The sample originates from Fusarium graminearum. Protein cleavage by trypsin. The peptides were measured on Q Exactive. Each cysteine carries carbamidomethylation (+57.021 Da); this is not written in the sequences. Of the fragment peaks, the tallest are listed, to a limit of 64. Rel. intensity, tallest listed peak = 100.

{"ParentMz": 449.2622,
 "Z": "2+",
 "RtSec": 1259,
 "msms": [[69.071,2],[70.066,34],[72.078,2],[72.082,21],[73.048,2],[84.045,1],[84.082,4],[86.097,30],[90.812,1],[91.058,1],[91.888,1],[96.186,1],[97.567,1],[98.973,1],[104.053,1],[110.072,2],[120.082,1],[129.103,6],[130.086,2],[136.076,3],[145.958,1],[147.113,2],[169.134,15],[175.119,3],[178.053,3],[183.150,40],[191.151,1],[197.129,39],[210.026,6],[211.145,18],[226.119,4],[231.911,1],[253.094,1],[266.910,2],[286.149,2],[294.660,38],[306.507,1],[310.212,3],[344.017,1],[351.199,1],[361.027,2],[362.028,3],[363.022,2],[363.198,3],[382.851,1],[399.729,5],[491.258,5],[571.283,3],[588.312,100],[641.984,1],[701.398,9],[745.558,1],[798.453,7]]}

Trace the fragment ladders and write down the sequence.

Given a precursor m/z of 449.2622 and a charge of 2+, the neutral mass equals 896.510 Da.

Beginning at water plus a proton (19.018), read the y ions from the C-terminus:
y1 175.119: +156.101 = R
y3 363.198: +188.079 = possibly G + M, or S + T
y4 491.258: +128.060 = Q
y5 588.312: +97.054 = P
y6 701.398: +113.086 = L/I
y7 798.453: +97.055 = P
Spacing between the final y ion and MH+: 99.06 = V

The b-ion series, read from the N-terminus, with a start of 1.007 (one proton):
b2 197.129: +196.122 = possibly P + V
b3 310.212: +113.083 = L/I

So far the sequence reads VPLPQ[188.079]R, with masses in place of the unread parts. L stands for leucine or isoleucine, which have the same mass.

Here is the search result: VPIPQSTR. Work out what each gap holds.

Gap 188.079 -> ST (188.080)
The whole peptide comes to 896.508 Da, against 896.510 measured.

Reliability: 99%
Interpreted peaks:
175.12	y1
363.20	y3
491.26	y4
588.31	y5
294.66	y5²⁺
701.40	y6
351.20	y6²⁺
798.45	y7
399.73	y7²⁺
197.13	b2
310.21	b3
571.28	y5-NH3
286.15	y5-NH3²⁺
169.13	a2
183.15	PI-CO internal
211.15	PI internal
226.12	PQ internal
70.07	imm(P)
72.08	imm(V)
84.05	imm(Q-NH3)
86.10	imm(L/I)